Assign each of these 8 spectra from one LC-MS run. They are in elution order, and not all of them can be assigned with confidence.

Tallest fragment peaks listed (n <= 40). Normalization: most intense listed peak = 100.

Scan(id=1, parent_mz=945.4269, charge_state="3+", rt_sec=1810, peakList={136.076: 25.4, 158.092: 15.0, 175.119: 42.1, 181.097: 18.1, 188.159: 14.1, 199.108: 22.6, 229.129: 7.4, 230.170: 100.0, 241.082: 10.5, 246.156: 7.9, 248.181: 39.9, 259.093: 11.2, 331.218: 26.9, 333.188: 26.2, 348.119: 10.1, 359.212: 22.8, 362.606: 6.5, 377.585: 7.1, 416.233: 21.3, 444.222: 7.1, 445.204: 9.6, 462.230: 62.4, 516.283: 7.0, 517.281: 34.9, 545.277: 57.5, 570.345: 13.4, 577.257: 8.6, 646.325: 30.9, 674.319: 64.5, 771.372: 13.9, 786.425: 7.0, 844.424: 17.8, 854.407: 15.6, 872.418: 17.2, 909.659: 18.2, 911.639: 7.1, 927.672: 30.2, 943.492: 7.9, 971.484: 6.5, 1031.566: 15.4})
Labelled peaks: 136.076 [imm(Y)], 158.092 [y1-NH3], 175.119 [y1], 181.097 [int PT-H2O], 199.108 [int PT], 229.129 [y2-NH3], 230.170 [cleaved tag], 241.082 [int EE-H2O], 246.156 [y2], 259.093 [int EE], 331.218 [a1], 333.188 [y3], 359.212 [b1], 416.233 [b2], 444.222 [y4-H2O], 445.204 [y4-NH3], 462.230 [y4], 516.283 [y7^2], 517.281 [a3], 545.277 [b3], 570.345 [int PK[TMT6plex]D], 577.257 [y5], 646.325 [a4], 674.319 [b4], 771.372 [b5], 844.424 [a6], 854.407 [b6-H2O], 872.418 [b6], 943.492 [a7], 971.484 [b7], 1031.566 [y7]
Candidate sequences: {"[TMT6plex]-EGEEPTVYS[Phospho]DEEEPK[TMT6plex]DESAR": "60%", "[TMT6plex]-EGEEPTVY[Phospho]SDEEEPK[TMT6plex]DESAR": "35%"}

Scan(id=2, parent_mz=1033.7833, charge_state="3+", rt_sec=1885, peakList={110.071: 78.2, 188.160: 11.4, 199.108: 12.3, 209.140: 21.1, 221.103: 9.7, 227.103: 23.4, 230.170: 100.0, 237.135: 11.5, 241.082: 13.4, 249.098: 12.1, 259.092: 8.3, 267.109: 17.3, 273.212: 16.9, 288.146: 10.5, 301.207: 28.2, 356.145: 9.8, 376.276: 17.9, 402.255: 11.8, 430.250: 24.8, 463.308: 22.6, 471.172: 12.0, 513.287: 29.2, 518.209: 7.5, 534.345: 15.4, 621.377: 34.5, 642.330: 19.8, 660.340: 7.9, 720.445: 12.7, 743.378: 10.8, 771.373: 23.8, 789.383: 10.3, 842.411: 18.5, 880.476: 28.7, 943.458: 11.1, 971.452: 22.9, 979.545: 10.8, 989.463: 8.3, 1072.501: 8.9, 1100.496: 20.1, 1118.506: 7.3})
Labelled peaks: 110.071 [imm(H)], 199.108 [int EP-CO], 209.140 [int HV-CO], 227.103 [int EP], 230.170 [cleaved tag], 237.135 [int HV], 241.082 [int EE-H2O], 249.098 [int EH-H2O], 259.092 [int EE], 267.109 [int EH], 273.212 [a1], 301.207 [b1], 356.145 [int EEP], 376.276 [y1], 402.255 [a2], 430.250 [b2], 463.308 [y2], 471.172 [int PEED], 513.287 [b3-H3PO4], 534.345 [y3], 621.377 [y4], 642.330 [b4-H3PO4], 720.445 [y5], 771.373 [b5-H3PO4], 842.411 [b6-H3PO4], 880.476 [y6], 971.452 [b7-H3PO4], 979.545 [y7], 1100.496 [b8-H3PO4]
Candidate sequences: {"[TMT6plex]-AET[Phospho]EEAEEPEEDGEEHVC[Carbamidomethyl]VSASK[TMT6plex]": "99%"}
Matched intensity: 87%

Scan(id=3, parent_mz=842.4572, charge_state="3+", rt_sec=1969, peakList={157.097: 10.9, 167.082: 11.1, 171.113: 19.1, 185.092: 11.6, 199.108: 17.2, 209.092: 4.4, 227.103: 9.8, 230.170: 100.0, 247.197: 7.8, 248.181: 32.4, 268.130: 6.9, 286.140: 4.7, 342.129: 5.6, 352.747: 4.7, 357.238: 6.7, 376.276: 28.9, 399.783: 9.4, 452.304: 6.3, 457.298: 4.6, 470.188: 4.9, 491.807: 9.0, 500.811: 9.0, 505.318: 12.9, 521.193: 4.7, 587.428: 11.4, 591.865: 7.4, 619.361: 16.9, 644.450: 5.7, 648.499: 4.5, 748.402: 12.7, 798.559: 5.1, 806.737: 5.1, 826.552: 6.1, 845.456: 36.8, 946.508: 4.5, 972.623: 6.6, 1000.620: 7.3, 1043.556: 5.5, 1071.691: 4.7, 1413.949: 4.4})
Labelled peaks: 230.170 [cleaved tag], 268.130 [int TPS-H2O], 286.140 [int TPS], 357.238 [b3-H3PO4^2], 376.276 [y1], 457.298 [b5-H3PO4^2], 470.188 [int PENE], 500.811 [b6-H3PO4^2], 505.318 [y2], 587.428 [b1], 619.361 [y3], 644.450 [b2], 748.402 [y4], 826.552 [b4-H3PO4], 845.456 [y5], 946.508 [y6], 1000.620 [b6-H3PO4], 1043.556 [y7]
Candidate sequences: {"[TMT6plex]-K[TMT6plex]GS[Phospho]LSSVTPSPTPENEK[TMT6plex]": "90%", "[TMT6plex]-K[TMT6plex]GSLS[Phospho]SVTPSPTPENEK[TMT6plex]": "5%"}
Matched intensity: 59%

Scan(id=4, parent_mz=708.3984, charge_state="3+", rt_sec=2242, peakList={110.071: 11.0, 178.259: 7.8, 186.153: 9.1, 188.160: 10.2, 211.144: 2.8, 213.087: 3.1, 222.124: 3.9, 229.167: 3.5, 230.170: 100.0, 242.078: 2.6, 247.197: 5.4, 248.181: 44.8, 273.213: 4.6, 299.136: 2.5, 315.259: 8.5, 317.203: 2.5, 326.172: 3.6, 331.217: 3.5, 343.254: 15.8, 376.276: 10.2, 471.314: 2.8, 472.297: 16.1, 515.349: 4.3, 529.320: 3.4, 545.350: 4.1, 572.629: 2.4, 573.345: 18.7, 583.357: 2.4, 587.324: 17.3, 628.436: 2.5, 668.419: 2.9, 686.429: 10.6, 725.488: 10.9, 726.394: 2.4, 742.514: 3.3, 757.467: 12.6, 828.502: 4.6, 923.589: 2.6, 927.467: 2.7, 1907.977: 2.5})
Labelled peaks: 230.170 [cleaved tag], 315.259 [a1], 343.254 [b1], 376.276 [y1], 472.297 [b2], 515.349 [y2-NH3], 545.350 [a3], 573.345 [b3], 628.436 [y3-NH3], 668.419 [b4-H2O], 686.429 [b4], 725.488 [y4-NH3], 742.514 [y4], 757.467 [b5], 828.502 [b6], 923.589 [y6-NH3]
Candidate sequences: {"[TMT6plex]-IETIAASST[Phospho]PTPIRK[TMT6plex]": "40%", "[TMT6plex]-IETIAASS[Phospho]TPTPIRK[TMT6plex]": "30%", "[TMT6plex]-IETIAAS[Phospho]STPTPIRK[TMT6plex]": "25%"}

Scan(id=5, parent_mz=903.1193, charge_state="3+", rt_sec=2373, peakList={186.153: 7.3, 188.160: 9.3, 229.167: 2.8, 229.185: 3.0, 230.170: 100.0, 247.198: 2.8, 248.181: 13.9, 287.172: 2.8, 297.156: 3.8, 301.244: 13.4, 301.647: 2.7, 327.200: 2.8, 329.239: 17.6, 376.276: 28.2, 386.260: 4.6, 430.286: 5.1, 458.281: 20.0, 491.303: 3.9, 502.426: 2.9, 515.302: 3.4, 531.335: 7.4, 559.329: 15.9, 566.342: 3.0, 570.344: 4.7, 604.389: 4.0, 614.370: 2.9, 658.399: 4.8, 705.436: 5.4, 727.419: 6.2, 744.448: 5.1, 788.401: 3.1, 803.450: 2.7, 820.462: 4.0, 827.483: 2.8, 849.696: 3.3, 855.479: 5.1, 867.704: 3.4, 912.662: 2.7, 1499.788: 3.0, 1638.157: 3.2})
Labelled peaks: 230.170 [cleaved tag], 301.244 [a1], 329.239 [b1], 376.276 [y1], 430.286 [a2], 458.281 [b2], 491.303 [y2], 531.335 [a3], 559.329 [b3], 570.344 [int PK[TMT6plex]D], 604.389 [y3], 658.399 [b4], 705.436 [y4], 727.419 [b5-H3PO4], 820.462 [y5], 855.479 [b6-H3PO4]
Candidate sequences: {"[TMT6plex]-VETVS[Phospho]QPSES[Phospho]PK[TMT6plex]DTIDK[TMT6plex]": "65%", "[TMT6plex]-VETVS[Phospho]QPS[Phospho]ESPK[TMT6plex]DTIDK[TMT6plex]": "20%", "[TMT6plex]-VETVSQPS[Phospho]ES[Phospho]PK[TMT6plex]DTIDK[TMT6plex]": "15%"}

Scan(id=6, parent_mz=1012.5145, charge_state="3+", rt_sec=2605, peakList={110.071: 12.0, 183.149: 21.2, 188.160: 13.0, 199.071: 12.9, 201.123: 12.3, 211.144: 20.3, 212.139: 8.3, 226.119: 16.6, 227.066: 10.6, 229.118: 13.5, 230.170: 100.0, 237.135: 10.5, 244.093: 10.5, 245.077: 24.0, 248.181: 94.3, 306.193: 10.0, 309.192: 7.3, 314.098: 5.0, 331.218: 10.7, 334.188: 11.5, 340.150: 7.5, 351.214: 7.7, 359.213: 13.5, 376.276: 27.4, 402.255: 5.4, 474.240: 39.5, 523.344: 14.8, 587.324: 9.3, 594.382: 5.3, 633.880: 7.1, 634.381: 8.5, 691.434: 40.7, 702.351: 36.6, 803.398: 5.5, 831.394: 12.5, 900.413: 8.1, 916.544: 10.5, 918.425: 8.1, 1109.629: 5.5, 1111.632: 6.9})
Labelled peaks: 230.170 [cleaved tag], 331.218 [a1], 351.214 [int PPR], 359.213 [b1], 376.276 [y1], 474.240 [b2], 523.344 [y2], 587.324 [b3], 594.382 [y3], 633.880 [y9^2], 634.381 [y9^2 iso1], 691.434 [y4], 702.351 [b4], 916.544 [y6]
Candidate sequences: {"[TMT6plex]-EDLDQS[Phospho]PLVSSSDSPPRPQPAFK[TMT6plex]": "45%", "[TMT6plex]-EDLDQSPLVSSSDS[Phospho]PPRPQPAFK[TMT6plex]": "20%", "[TMT6plex]-EDLDQSPLVS[Phospho]SSDSPPRPQPAFK[TMT6plex]": "10%", "[TMT6plex]-EDLDQSPLVSSS[Phospho]DSPPRPQPAFK[TMT6plex]": "10%", "another sequence or form": "15%"}

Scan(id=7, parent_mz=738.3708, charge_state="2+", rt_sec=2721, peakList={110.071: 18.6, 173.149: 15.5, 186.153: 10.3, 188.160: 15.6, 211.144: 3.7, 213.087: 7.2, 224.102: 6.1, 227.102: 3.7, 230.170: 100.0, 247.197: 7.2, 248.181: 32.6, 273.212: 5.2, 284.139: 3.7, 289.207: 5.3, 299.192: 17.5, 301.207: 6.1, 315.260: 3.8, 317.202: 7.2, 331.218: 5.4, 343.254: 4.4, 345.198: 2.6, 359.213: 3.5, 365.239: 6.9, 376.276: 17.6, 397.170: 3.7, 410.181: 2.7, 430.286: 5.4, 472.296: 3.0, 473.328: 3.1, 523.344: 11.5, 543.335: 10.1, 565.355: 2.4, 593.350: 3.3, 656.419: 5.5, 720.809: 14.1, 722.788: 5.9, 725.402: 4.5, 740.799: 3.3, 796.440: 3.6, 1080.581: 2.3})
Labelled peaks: 230.170 [cleaved tag], 376.276 [y1], 397.170 [b1], 523.344 [y2], 725.402 [y4], 796.440 [y5]
Candidate sequences: {"[TMT6plex]-S[Phospho]PWASDFK[TMT6plex]": "90%"}
Matched intensity: 36%

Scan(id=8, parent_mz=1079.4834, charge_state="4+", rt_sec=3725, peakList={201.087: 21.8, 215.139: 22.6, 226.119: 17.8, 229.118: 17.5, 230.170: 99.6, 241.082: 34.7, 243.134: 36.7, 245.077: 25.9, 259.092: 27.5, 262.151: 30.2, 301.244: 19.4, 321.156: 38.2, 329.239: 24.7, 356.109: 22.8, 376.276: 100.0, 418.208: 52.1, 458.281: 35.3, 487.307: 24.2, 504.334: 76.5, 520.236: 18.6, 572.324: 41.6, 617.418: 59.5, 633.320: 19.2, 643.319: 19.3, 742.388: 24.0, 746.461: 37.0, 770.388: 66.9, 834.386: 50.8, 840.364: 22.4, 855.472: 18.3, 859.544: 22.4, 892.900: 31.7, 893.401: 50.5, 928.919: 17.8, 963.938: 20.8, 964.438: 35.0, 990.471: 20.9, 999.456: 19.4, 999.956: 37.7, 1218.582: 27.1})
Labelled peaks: 226.119 [int GAP], 230.170 [cleaved tag], 301.244 [a1], 329.239 [b1], 376.276 [y1], 458.281 [b2], 487.307 [y2-NH3], 504.334 [y2], 572.324 [b3], 617.418 [y3], 746.461 [y4], 770.388 [b5-CH4SO], 834.386 [b5], 859.544 [y5]
Candidate sequences: {"[TMT6plex]-VENM[Oxidation]DIS[Phospho]DEEEGGAPPPGS[Phospho]PQVLEEDEAELELQK[TMT6plex]": "90%"}
Matched intensity: 49%

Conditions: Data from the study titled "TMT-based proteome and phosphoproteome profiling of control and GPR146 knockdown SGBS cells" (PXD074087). Taxonomy: Homo sapiens. The study asks how the orphan receptor GPR146 shapes protein abundance and phosphorylation signalling in human SGBS preadipocytes. Control and GPR146 knockdown cells (three replicates each) were multiplexed with TMT6plex and analysed as total proteome input and as TiO2-enriched phosphopeptides, each fractionated by high-pH reversed phase. Sample conditions: strain: SGBS; material: preadipocyte cells; extract: TiO2-enriched phosphopeptides; multiplexed conditions: control and GPR146 knockdown, 3 replicates each. The digest was prepared with trypsin. MS/MS on Orbitrap Fusion Lumos, fragmentation by HCD.